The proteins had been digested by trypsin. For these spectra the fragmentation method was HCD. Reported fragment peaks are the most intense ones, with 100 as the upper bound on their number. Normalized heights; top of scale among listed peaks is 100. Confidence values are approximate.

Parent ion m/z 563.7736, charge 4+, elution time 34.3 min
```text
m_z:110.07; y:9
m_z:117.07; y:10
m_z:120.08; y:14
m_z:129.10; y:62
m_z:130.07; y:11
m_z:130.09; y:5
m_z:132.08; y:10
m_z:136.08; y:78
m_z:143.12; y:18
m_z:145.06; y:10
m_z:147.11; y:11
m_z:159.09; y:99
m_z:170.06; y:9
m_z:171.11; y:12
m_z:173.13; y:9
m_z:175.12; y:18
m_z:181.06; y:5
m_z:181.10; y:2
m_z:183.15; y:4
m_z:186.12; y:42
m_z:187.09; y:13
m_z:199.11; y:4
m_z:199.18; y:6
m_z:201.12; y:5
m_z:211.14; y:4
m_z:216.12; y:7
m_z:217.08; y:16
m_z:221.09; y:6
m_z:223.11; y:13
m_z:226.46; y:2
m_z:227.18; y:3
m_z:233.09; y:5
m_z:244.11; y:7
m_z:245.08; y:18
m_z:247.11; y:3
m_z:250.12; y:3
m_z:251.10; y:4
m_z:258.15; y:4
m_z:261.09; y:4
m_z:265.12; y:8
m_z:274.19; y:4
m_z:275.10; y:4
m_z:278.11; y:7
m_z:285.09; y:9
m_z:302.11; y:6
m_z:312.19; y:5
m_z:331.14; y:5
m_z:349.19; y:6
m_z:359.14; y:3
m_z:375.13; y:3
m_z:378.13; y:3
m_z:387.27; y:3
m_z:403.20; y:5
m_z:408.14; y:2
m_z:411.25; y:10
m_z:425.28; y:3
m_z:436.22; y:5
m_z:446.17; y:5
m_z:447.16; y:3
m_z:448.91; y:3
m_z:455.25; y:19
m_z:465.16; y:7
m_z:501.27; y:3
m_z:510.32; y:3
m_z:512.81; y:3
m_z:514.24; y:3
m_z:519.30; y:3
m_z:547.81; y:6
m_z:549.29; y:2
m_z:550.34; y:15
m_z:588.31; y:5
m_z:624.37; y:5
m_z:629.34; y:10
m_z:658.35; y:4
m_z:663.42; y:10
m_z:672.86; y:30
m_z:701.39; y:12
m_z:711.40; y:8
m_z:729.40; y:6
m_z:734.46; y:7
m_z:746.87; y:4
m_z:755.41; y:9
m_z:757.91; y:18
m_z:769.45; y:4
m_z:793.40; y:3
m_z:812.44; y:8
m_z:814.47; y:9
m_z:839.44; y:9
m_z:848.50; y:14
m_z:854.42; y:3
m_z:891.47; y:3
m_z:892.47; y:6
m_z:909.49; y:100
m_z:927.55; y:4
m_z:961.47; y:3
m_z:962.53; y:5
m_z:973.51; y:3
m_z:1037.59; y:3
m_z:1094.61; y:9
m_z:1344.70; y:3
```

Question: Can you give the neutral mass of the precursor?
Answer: A neutral mass of 2251.065 Da follows from (m/z − 1.00728) × 4.

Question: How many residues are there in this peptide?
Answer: Residue count: 20.

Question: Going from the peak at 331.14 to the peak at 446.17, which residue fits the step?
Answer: The distance between the peaks is 115.03, which fits the residue mass of aspartate (D), 115.03.

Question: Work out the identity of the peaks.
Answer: y8 (909.49) | imm(W) (159.09) | imm(Y) (136.08) | internal GK (186.12) | y12++ (672.86) | y8++ (455.25) | y14++ (757.91) | internal GI-CO (143.12) | y1 (175.12) | internal DE (245.08) | internal DE-CO (217.08) | internal SY-CO (223.11) | internal GI (171.11) | a2 (117.07) | y3 (411.25) | y11++ (629.34) | b2 (145.06) | y10 (1094.61) | y15++ (839.44) | imm(H) (110.07) | internal IS-CO (173.13) | y6 (711.40) | y7 (812.44) | internal DEYG (465.16) | internal GW (244.11) | internal YGK (349.19) | internal WD (302.11) | internal YG (221.09) | y10++ (547.81) | y13++ (729.40) | y8-NH3 (892.47) | internal SY-H2O (233.09) | internal IS (201.12) | b3 (331.14) | b4 (446.17) | internal SYGK (436.22) | y5 (624.37) | internal PT (199.11) | internal SY (251.10) | internal GIS (258.15) | y2 (274.19) | y9++ (519.30) | y4 (510.32) | y9 (1037.59) | y17++ (961.47) | y12 (1344.70) | internal GWD (359.14) | y12+++ (448.91) | internal PT-H2O (181.10) | internal DEY (408.14)

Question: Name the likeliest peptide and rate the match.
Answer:
* SGWDEYGISYGKPTSNVHVR (confident, 99%)

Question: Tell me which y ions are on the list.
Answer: y1, y2, y3, y4, y5, y6, y7, y8, y9, y10, y11, y12, y13, y14, y15 and y17.